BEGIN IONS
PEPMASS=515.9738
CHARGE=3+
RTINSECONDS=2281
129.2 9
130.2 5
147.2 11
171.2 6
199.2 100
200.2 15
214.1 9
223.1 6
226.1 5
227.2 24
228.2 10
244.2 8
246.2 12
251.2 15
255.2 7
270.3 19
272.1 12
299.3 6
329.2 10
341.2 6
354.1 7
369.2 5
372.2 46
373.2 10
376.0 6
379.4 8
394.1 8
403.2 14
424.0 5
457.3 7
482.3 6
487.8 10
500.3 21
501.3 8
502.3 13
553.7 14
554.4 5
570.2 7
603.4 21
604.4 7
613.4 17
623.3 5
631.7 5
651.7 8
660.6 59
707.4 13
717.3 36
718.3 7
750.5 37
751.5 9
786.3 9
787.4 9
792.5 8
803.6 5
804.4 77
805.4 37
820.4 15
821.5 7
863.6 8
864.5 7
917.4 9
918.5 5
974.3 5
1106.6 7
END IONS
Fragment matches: 147.2 (y1), 372.2 (y4), 500.3 (y5), 613.4 (y6), 750.5 (y7), 863.6 (y8), 1106.6 (y10), 553.7 (y10++), 603.4 (y11++), 660.6 (y13++), 717.3 (y14++), 227.2 (b2), 341.2 (b4), 482.3 (y5-H2O), 199.2 (a2), 373.2 (y4 iso1), 501.3 (y5 iso1), 751.5 (y7 iso1)
Peptide call: ILGGVDQIHIKPGAK (firm)
Chemical formula: C70H120N20O19; Calculated mass: 1544.9039 Da; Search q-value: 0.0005; Protein: rRNA 2'-O-methyltransferase fibrillarin (FBL, P22087); Position in protein: 148-162; Species: Homo sapiens; Cleavage: one end was not made by the enzyme; Residues whose order the peaks leave open: D6-Q7, P12-A14

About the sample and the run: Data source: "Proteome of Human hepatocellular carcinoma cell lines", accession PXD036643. organism=Homo sapiens. Proteolysis was carried out with trypsin. Spectra from Q Exactive HF, fragmentation method HCD. Low-resolution MS/MS; allow 0.5 m/z on fragment masses.